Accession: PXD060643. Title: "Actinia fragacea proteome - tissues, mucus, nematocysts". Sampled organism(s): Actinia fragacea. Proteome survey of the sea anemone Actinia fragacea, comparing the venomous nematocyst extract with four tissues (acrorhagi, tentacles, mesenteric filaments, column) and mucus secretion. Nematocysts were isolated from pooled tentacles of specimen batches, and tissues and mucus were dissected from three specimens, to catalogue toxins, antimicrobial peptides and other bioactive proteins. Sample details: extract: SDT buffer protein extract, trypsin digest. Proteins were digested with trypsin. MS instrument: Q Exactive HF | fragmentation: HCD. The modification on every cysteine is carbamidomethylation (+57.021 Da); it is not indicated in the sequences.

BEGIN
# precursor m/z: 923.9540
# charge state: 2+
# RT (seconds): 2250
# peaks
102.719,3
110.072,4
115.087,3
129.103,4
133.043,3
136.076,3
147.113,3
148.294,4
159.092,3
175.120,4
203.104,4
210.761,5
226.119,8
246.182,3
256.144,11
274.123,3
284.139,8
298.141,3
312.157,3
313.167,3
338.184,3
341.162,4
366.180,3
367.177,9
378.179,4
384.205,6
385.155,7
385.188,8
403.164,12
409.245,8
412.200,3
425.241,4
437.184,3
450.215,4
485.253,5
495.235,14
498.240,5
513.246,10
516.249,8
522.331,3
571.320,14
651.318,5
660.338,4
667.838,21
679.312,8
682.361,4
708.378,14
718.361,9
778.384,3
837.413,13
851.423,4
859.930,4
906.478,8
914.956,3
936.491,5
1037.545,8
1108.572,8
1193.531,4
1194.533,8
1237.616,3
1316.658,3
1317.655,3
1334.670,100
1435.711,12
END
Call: AGPWTPEATVEHPEAVR, probability 90%
Mods: none | Precursor mass error: -4.1 ppm | Intensity explained: 69% | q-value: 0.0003 | Precursor neutral mass: 1845.893 Da
Peaks accounted for: y1 +R (175.120), y5 (571.320), y6 +H (708.378), y7 +E (837.413), y8 +V (936.491), y9 +T (1037.545), y10 +A (1108.572), y11 +E (1237.616), y12 +P (1334.670), y12++ (667.838), y13 +T (1435.711), y13++ (718.361), y15++ +PW (859.930), b3 +AGP (226.119), b4 +W (412.200), b5 +T (513.246), y12-H2O (1316.658), y12-NH3 (1317.655), y15-NH3++ (851.423), b5-H2O (495.235), a4 (384.205), a5 (485.253), precursor-H2O++ (914.956), internal PW-CO (256.144), internal PW (284.139), internal PEA (298.141), internal GPW (341.162), internal VEH (366.180), internal PWT-H2O (367.177), internal PWT (385.188), imm(H) (110.072), imm(W) (159.092)